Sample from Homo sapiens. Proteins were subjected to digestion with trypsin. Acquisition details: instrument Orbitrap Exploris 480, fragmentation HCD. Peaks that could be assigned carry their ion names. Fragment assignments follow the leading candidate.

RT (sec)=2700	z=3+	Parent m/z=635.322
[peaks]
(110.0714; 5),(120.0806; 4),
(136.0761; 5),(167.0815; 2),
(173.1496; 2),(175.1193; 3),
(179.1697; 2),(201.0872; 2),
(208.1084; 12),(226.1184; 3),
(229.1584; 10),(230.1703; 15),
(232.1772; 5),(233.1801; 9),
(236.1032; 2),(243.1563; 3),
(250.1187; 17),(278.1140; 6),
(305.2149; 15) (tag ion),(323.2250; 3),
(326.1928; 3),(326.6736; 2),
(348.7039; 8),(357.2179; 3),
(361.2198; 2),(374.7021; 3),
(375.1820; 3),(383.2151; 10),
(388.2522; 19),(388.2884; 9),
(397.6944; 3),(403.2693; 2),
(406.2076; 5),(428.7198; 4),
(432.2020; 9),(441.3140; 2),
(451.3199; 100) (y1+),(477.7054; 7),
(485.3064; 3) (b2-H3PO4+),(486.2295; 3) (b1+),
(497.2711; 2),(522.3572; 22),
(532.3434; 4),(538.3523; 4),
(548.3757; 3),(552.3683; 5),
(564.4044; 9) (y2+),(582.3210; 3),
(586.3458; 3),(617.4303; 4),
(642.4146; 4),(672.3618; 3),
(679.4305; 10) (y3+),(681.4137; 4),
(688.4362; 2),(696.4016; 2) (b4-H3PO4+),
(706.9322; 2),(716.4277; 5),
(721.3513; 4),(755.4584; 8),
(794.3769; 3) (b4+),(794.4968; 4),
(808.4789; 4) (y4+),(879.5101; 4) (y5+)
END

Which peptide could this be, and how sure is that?
[TMTpro]-T[Phospho]PPNC[Carbamidomethyl]AAEDIK[TMTpro]
Conf.: confident
Other contenders: nothing close

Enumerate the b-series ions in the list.
b1 and b4.